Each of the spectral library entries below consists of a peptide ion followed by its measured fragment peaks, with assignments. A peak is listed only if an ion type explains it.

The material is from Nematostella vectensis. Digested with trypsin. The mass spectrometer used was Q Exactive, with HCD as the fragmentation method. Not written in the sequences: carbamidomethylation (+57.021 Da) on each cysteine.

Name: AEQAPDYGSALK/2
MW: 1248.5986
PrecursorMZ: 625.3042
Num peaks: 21
101.071 68 imm(Q)
102.055 16 imm(E)
129.102 36 y1-H2O
130.086 10 y1-NH3
136.076 24 imm(Y)
147.113 16 y1
173.092 36 a2
201.087 38 b2
260.196 3 y2
311.134 6 b3-H2O
329.146 47 b3
400.183 16 b4
425.721 25 y8 2+
475.287 10 y5
516.262 16 y10-H2O 2+
591.239 4 int PDYGSA
638.353 25 y6
753.383 6 y7
850.429 100 y8
921.468 33 y9
1032.494 3 y10-NH3
Certainty: secure

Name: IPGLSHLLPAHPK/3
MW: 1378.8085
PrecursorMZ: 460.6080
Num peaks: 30
110.072 67 imm(H)
129.102 62 y1-H2O
147.113 19 y1
183.149 14 a2
211.144 7 b2
226.155 24 y2-H2O
244.166 100 y2
268.165 7 b3
275.161 18 y5 2+
303.174 56 b6 2+
306.155 30 int PAH
338.182 7 int LSH
359.717 14 b7 2+
381.224 11 y3
419.238 7 int LPAH
422.915 38 y12 3+
456.774 6 y8 2+
492.256 46 int PGLSH
500.290 11 y9 2+
549.314 93 y5
577.346 8 a6
585.344 23 y11 2+
587.326 8 b6-H2O
605.340 47 b6
633.869 65 y12 2+
662.398 30 y6
690.431 6 a7
718.424 30 b7
775.483 17 y7
999.570 7 y9
Certainty: secure

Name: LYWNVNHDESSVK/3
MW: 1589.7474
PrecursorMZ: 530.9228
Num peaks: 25
110.071 5 imm(H)
129.102 50 y1-H2O
130.086 15 y1-NH3
136.076 100 imm(Y)
147.112 27 y1
159.092 36 imm(W)
246.181 3 y2
249.160 56 a2
252.109 2 int NH
277.155 5 b2
301.128 10 int WN
322.153 4 int YW-CO
350.150 5 int YW
507.746 3 y9 2+
549.286 2 y5
564.766 20 y10 2+
649.298 13 y11-NH3 2+
649.798 15 y11-NH3 2+ iso1
657.805 32 y11 2+
664.318 9 y6
739.341 16 y12 2+
801.368 10 y7
915.416 14 y8
1014.479 4 y9
1128.528 4 y10
Certainty: secure

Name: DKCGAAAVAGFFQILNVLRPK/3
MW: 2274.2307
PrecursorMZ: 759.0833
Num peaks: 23
226.119 52 b2-H2O
231.097 43 b4 2+
244.129 25 b2
244.166 39 y2
400.268 16 y3
404.160 26 b3
513.349 34 y4
674.294 13 b7
726.461 81 y6
751.942 15 y13 2+
773.363 14 b8
839.547 100 y7
872.514 13 y16 2+
901.420 31 b10
936.545 29 y18 2+
937.042 47 y18 2+ iso1
952.629 48 y8
1016.555 49 b19 2+
1017.058 72 b19 2+ iso1
1048.475 36 b11
1080.689 27 y9
1431.854 26 y12
1502.869 13 y13
Certainty: secure